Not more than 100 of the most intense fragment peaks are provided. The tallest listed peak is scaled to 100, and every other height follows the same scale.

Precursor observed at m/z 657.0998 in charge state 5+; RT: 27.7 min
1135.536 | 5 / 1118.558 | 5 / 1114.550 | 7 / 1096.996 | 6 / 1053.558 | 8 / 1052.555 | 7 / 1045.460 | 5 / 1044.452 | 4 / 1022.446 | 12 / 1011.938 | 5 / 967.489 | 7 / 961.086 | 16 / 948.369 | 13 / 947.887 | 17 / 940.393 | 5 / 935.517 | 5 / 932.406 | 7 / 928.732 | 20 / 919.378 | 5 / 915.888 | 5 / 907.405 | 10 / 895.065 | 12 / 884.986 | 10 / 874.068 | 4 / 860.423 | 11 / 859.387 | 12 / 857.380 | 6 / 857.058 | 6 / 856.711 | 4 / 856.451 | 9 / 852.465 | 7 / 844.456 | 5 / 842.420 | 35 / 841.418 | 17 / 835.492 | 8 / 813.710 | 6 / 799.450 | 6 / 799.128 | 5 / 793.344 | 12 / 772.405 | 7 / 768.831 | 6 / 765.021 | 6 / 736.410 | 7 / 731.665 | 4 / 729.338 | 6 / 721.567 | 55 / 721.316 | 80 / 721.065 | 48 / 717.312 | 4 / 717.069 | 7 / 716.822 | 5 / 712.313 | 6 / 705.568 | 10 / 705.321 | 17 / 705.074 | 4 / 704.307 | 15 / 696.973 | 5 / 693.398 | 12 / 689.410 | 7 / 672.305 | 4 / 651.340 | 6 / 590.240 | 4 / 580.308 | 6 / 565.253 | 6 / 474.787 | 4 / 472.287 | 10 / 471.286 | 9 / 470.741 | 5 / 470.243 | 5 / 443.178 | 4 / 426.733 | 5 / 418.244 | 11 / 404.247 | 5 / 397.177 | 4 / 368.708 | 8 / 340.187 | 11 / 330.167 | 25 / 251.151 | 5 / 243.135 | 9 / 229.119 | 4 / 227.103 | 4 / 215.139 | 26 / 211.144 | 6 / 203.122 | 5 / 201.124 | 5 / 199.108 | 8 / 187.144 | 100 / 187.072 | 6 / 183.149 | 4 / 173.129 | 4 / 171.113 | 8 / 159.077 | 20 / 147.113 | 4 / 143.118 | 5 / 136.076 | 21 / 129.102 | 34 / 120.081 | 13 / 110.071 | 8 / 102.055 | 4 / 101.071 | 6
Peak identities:
m/z 565.253: y4+
m/z 793.344: y6+ +PM
m/z 397.177: y6++
m/z 907.405: y7+ +N
m/z 1044.452: y8+ +H
m/z 704.307: y11++ +PHE
m/z 768.831: y12++ +E
m/z 919.378: y15++ +GED
m/z 947.887: y16++ +G
m/z 1011.938: y17++ +K
m/z 1096.996: y19++ +GL
m/z 731.665: y19+++
m/z 813.710: y21+++ +FV
m/z 856.711: y22+++ +E
m/z 895.065: y23+++ +D
m/z 928.732: y24+++ +T
m/z 961.086: y25+++ +P
m/z 215.139: b2+ +TL
m/z 330.167: b3+ +D
m/z 672.305: y11-CH4SO++
m/z 915.888: y16-CH4SO++
m/z 187.144: a2+
m/z 443.178: PTDE internal
m/z 102.055: imm E
m/z 110.071: imm H
m/z 120.081: imm F
m/z 1045.460: y8+ isotope
Rank 1: TLDAPTDEFVGLKGGEDEPHEHNPMM[Oxidation]GWR
P(correct): 75%
Lower-ranked matches: TLDAPTDEFVGLKGGEDEPHEHNPM[Oxidation]MGWR (prob. 20%)
Protein match: Phosphoenolpyruvate synthase (ppsA, Q6LY97) | Residues: 539-567 | Protein's organism: Methanococcus maripaludis
Apparently also in the isolation window: VRHLTEVLYFDYGTEK, charge 3, m/z 657.34; its peaks: y1+ 147.113, y6+ 712.313, b6+ 736.410, y7+ 859.387, y8+ 1022.446, y9+ 1135.536

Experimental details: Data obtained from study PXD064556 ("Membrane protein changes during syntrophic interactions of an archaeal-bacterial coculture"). Species listed for the study: Nitratidesulfovibrio vulgaris str. Hildenborough and Methanococcus maripaludis S2. Conditions of this sample: treatment: monoculture; material: whole cells; medium: CCMA medium, anaerobic, 37 °C; time: stationary phase. Digestion was done with trypsin. Tandem mass spectra were obtained on Orbitrap Exploris 480 by means of HCD fragmentation.